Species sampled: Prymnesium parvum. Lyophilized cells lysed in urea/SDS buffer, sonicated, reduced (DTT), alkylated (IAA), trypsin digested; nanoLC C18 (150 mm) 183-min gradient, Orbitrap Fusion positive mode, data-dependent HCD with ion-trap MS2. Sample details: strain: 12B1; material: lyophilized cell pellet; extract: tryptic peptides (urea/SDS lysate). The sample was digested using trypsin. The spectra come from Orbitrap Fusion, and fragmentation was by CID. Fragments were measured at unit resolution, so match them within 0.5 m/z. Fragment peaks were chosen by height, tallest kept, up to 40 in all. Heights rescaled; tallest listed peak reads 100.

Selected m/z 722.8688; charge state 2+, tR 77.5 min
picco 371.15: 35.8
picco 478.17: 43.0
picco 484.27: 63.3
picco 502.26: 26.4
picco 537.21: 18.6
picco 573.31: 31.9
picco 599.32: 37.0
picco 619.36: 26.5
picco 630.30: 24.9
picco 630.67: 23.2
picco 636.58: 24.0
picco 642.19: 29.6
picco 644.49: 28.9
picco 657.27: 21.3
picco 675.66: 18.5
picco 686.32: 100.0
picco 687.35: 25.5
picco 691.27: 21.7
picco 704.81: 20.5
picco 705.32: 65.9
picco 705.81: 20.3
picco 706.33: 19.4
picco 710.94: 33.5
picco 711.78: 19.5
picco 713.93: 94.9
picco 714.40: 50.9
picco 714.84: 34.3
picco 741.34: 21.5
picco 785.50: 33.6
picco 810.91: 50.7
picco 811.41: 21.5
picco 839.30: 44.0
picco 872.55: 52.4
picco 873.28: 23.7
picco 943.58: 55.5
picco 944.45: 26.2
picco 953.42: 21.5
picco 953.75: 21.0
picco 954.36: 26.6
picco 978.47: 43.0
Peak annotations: [(599.32, "y5"), (686.32, "y6"), (785.50, "y7"), (872.55, "y8"), (943.58, "y9"), (502.26, "b5"), (573.31, "b6"), (371.15, "b4-H2O"), (484.27, "b5-H2O"), (642.19, "b7-H2O"), (741.34, "b8-H2O"), (713.93, "p-H2O++"), (687.35, "y6 iso1"), (944.45, "y9 iso1")]
Matches:
#1 (ac)-STASLASVSSSLHR (probable, 90%)
Modified residues: acetylation on the N-terminus | Molecular formula: C59H101N19O23 | Precursor mass error: -6.0 ppm | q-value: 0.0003 | Source protein: DHHA2 domain-containing protein (AB1Y20_003675, A0AB34J779) | Residues: 2-15 | Order taken from the database: S1-L5, S10-R14